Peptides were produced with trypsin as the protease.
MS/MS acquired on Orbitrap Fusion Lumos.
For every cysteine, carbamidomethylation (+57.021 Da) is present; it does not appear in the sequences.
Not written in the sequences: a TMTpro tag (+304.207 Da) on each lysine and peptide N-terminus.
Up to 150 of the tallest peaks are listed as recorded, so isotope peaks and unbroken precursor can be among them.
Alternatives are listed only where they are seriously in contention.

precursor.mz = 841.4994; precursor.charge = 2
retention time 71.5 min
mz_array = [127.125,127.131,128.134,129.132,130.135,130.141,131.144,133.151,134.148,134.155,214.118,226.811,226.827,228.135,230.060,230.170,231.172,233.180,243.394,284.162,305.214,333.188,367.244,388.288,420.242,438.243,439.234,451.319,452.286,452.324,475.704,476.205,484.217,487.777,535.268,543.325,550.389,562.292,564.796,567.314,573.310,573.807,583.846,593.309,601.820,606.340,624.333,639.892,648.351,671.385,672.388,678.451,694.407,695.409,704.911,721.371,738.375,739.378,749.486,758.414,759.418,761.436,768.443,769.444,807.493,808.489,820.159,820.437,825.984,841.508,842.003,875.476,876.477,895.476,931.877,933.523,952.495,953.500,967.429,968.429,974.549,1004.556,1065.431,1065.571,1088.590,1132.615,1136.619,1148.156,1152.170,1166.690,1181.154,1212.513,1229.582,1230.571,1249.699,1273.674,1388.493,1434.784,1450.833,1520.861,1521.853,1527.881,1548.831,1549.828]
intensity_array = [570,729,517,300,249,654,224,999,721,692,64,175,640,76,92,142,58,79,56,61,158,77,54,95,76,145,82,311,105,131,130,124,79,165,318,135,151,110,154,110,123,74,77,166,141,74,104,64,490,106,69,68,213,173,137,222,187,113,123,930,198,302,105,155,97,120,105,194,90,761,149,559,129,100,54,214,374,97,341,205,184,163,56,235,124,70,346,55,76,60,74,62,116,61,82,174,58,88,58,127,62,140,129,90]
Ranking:
* SVDDVIAQVK, probability 0.90
Modified residues: only the fixed ones
Backbone bonds with an ion: 7 of 9
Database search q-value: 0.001
Neutral mass: 1680.984 Da
Order not shown by the fragments: S1-D3
Assigned peaks:
- tag reporter, 127.125
- tag reporter, 127.131
- tag reporter, 128.134
- tag reporter, 129.132
- tag reporter, 130.135
- tag reporter, 130.141
- tag reporter, 131.144
- tag reporter, 133.151
- tag reporter, 134.148
- tag reporter, 134.155
- tag ion, 305.214
- y1, 451.319
- y1 iso1, 452.324
- y2, 550.389
- b3, 606.340
- y3, 678.451
- b4, 721.371
- y4, 749.486
- b5, 820.437
- precursor^2, 841.508
- precursor^2 iso1, 842.003
- b6, 933.523
- b7, 1004.556
- b8, 1132.615